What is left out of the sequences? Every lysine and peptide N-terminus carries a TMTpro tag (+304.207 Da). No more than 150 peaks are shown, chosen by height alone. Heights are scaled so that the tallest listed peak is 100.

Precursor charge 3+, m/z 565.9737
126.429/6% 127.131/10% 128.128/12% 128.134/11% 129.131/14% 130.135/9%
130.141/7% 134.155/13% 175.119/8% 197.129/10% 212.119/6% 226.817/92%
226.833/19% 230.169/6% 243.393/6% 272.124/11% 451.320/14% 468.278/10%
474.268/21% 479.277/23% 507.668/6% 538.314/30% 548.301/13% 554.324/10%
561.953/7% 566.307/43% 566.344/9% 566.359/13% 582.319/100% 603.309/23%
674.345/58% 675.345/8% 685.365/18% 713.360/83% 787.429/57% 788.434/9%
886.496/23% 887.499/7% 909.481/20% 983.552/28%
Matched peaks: 175.119 y1; 474.268 y4; 603.309 y5; 674.345 y6; 787.429 y7; 886.496 y8; 983.552 y9; 468.278 b1; 582.319 b2; 713.360 b3; 909.481 b5; 554.324 a2; 685.365 a3; 197.129 int. PV; 272.124 int. AEA; 127.131 reporter ion; 128.128 reporter ion; 128.134 reporter ion; 129.131 reporter ion; 130.135 reporter ion; 130.141 reporter ion; 134.155 reporter ion; 675.345 y6 isotope; 788.434 y7 isotope; 887.499 y8 isotope
Best candidate: YNMPVIAEAVER
Confidence: firm, 99%
Other contenders: n/a
Chemical formula: C69[13C]7H123N17[15N]2O22S
Precursor mass error: +0.4 ppm
Explained intensity: 66%
Cleavages seen: 9 of 11
Residues the ladder does not order: A9-E11

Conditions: Digest: trypsin. Measured on Orbitrap Fusion Lumos.